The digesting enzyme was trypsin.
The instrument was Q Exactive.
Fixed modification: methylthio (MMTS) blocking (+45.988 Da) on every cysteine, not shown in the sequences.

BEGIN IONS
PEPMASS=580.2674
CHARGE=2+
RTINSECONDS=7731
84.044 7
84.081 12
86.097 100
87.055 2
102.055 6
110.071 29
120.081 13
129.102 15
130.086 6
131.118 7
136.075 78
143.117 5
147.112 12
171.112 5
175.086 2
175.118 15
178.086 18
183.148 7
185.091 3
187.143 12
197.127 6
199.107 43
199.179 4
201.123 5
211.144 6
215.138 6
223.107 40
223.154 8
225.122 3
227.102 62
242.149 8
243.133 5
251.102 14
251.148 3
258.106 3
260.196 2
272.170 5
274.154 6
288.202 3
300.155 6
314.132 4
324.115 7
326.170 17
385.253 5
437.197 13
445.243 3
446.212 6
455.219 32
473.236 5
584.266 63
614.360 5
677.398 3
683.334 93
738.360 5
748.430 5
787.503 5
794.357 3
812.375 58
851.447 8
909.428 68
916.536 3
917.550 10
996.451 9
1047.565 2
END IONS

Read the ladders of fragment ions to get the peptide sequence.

In neutral form, the 2+ precursor at m/z 580.2674 has a mass of 1158.520 Da.

For the y series, read from the C-terminus and start from water plus a proton (19.018):
y1 175.118: +156.100 = R
y2 324.115: +148.997 = C(+45.99)
y3 437.197: +113.082 = L/I
y4 584.266: +147.069 = F
y5 683.334: +99.068 = V
y6 812.375: +129.041 = E
y7 909.428: +97.053 = P
y8 996.451: +87.023 = S
The gap from the last y ion to the whole peptide (MH+) is 163.08, which corresponds to Y

YSPEVFICR matches; calculated mass 1158.520 Da. These steps cannot tell L from I.

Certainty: high, 99%
Peaks accounted for: 175.12 is y(1), 324.12 is y(2), 437.20 is y(3), 584.27 is y(4), 683.33 is y(5), 812.38 is y(6), 909.43 is y(7), 455.22 is y(7)++, 996.45 is y(8), 251.10 is b(2), 794.36 is y(6)-H2O, 446.21 is y(7)-H2O++, 223.11 is a(2), 185.09 is internal SP, 199.11 is internal PE-CO, 227.10 is internal PE, 314.13 is internal SPE, 326.17 is internal PEV, 473.24 is internal PEVF, 84.04 is immonium E-H2O, 86.10 is immonium L/I, 102.06 is immonium E, 120.08 is immonium F, 136.08 is immonium Y